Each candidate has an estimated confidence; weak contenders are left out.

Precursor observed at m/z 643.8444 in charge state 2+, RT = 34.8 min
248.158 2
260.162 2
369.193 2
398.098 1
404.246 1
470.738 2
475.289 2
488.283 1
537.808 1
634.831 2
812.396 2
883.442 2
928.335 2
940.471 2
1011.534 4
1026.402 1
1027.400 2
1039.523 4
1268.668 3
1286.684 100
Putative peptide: PDRAPQFAGVTK (99%)
PTMs: none
Monoisotopic mass: 1285.6779 Da
Intensity explained: 91%
Backbone bonds with an ion: 6 of 11
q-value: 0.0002
Protein match: Aminoacyl peptidase (CCNA_02753, A0A0H3C9W9)
Position in protein: 541-552
Organism: Caulobacter vibrioides
Neutral mass: 1285.674 Da
Peptide ends: one end was not made by the enzyme
Residues whose order the peaks leave open: P1-D2, A4-F7, T11-K12
Marked peaks:
mz,ion
248.158,y2
404.246,y4
475.289,y5
537.808,y10²⁺
369.193,b3
812.396,b7
883.442,b8
940.471,b9
470.738,b9²⁺
1039.523,b10
1011.534,a10
634.831,p-H2O²⁺
1286.684,p

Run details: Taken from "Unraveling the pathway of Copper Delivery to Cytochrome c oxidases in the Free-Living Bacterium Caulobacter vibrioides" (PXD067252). Sample: Caulobacter vibrioides NA1000. Conditions of this sample: strain: NA1000; material: whole cells. Proteins were digested with trypsin. Instrument for these spectra: timsTOF Pro.